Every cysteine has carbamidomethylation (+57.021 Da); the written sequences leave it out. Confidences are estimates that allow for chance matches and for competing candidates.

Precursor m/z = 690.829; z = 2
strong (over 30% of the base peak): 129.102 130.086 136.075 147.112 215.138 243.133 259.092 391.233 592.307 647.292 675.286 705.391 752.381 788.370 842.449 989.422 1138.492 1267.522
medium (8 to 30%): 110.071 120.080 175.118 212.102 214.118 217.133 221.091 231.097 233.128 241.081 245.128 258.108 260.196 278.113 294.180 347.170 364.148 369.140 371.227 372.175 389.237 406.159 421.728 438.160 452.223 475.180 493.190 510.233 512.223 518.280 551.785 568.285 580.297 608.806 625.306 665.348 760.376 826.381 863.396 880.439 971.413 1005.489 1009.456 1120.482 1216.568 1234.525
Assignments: y1+ +K at 147.11; y2+ +L at 260.20; y3+ +E at 389.24; y4+ +E at 518.28; y5+ +F at 665.35; y6+ +S at 752.38; y7+ +Q at 880.44; b2+ +IE at 243.13; b3+ +E at 372.18; y1-H2O+ at 129.10; y1-NH3+ at 130.09; y3-H2O+ at 371.23; a2+ at 215.14; SFE internal at 364.15; FEE internal at 406.16; SFEE internal at 493.19; imm F at 120.08
Candidate: IEEEQSFEELK (confident)
Chemical formula: C60H93N13O24 | Theoretical neutral mass: 1379.6456 Da | Bonds covered: 9 of 10 | Order not shown by the fragments: I1-E2

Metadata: The origin of the sample is Homo sapiens. The sample: clinical group: histologically normal; time: adult; material: CD8+ T cells; extract: basic reversed-phase peptide fractionation; method: basic reversed-phase fractionation, LTQ Orbitrap Elite; fraction: 15. Enzyme used for proteolysis: trypsin. Tandem mass spectra were obtained by HCD.